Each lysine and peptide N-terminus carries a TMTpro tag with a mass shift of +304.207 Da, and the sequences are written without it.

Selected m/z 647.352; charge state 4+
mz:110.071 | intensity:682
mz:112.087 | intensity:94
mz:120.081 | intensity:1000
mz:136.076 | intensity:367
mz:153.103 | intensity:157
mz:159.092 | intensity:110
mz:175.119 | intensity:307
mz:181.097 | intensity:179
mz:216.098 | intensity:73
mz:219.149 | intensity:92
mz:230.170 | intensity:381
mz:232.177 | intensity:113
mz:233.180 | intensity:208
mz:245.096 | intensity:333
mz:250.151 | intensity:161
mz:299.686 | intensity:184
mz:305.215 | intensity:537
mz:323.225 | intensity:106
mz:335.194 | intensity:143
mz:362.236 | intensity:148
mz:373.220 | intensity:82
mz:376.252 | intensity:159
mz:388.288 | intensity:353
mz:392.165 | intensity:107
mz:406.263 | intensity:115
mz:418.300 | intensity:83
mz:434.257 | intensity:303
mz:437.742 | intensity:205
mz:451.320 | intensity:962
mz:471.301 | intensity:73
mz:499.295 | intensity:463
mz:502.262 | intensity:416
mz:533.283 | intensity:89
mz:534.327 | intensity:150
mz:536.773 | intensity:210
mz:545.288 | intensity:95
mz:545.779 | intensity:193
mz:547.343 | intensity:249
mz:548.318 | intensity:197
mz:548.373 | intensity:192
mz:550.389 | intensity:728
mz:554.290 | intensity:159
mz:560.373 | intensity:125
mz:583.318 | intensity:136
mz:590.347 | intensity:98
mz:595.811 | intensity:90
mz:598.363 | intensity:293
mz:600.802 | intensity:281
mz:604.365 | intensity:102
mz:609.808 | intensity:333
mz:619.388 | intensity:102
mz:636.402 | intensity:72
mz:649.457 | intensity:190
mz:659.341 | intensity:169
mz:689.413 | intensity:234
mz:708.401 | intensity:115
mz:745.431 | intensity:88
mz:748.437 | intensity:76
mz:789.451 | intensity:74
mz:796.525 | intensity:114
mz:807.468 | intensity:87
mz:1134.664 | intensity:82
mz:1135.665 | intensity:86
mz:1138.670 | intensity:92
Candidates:
#1 GHVFEESQVAGTPM(+15.99)FVVK: 99%
PTMs: oxidation on M14
Monoisotopic mass: 2585.3809 Da
Share of listed intensity explained: 57%
Backbone bonds with an ion: 13 of 17
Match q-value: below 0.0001
Taxon: Homo sapiens
Neutral mass: 2585.379 Da
Assignments: imm. F = 120.081 | y1 = 451.320 | y2 = 550.389 | imm. H = 110.071 | intact tag = 305.215 | b2 = 499.295 | b6 2+ = 502.262 | b8 2+ = 609.808 | int. PM(+15.99) = 245.096 | b3 = 598.363 | b8-H2O 2+ = 600.802 | b7-H2O 2+ = 536.773 | b5 2+ = 437.742 | b7 2+ = 545.779 | y3 = 649.457 | b3 2+ = 299.686 | b9 2+ = 659.341 | b2 2+ = 250.151 | b1 = 362.236 | y4 = 796.525 | int. PM(+15.99)F = 392.165 | b4 = 745.431 | b4 2+ = 373.220 | a2 = 471.301 | int. SQ = 216.098

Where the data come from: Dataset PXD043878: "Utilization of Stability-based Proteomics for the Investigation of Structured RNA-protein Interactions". Organism of origin: Homo sapiens. The digest was prepared with trypsin. Peptides were fragmented with HCD and the spectra were recorded on Orbitrap Exploris 480.